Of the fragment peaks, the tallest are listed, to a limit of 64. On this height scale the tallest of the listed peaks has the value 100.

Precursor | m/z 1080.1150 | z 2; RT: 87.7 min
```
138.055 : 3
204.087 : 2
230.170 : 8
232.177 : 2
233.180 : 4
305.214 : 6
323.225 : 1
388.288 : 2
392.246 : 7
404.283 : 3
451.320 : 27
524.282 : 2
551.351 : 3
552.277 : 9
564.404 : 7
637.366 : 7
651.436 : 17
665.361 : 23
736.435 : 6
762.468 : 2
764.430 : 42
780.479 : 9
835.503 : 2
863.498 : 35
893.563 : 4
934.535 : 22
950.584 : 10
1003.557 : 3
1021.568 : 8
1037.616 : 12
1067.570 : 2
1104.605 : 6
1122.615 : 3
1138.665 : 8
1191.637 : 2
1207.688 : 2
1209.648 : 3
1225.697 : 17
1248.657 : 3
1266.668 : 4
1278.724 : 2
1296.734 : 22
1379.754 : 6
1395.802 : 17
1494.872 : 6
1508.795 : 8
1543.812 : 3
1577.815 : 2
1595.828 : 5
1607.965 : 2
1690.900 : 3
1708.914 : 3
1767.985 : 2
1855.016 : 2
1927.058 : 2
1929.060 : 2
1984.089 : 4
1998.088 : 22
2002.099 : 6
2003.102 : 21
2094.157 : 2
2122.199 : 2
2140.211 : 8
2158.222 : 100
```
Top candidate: (+304.21)-SC(+57.02)LVVASTSGLESIK(+304.21) (very high)
PTMs: a TMTpro tag on the N-terminus, carbamidomethylation on C2 and a TMTpro tag on K15 | Matched intensity: 65% | Measured neutral mass: 2158.215 Da
What each peak is:
intact tag	305.214
b(1)	392.246
y(1)	451.320
a(2)	524.282
b(2)	552.277
y(2)	564.404
a(3)	637.366
y(3)	651.436
b(3)	665.361
a(4)	736.435
y(4)-H2O	762.468
b(4)	764.430
y(4)	780.479
a(5)	835.503
b(5)	863.498
y(5)	893.563
b(6)	934.535
y(6)	950.584
b(7)-H2O	1003.557
b(7)	1021.568
y(7)	1037.616
b(8)-H2O	1104.605
b(8)	1122.615
y(8)	1138.665
b(9)-H2O	1191.637
y(9)-H2O	1207.688
b(9)	1209.648
y(9)	1225.697
b(10)-H2O	1248.657
b(10)	1266.668
y(10)-H2O	1278.724
y(10)	1296.734
b(11)	1379.754
y(11)	1395.802
y(12)	1494.872
b(12)	1508.795
b(13)-H2O	1577.815
b(13)	1595.828
y(13)	1607.965
b(14)-H2O	1690.900
b(14)	1708.914
y(14)	1767.985

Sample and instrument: organism=Rattus norvegicus. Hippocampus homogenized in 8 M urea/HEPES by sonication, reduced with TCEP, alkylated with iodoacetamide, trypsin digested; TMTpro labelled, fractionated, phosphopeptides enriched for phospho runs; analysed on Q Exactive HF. Conditions of this sample: material: hippocampus; time: young adult (8 weeks old at start); tmt mix: ethanol gavage and water gavage rats; fraction: 9. Protease for the digest: trypsin. Spectrometer: Q Exactive HF.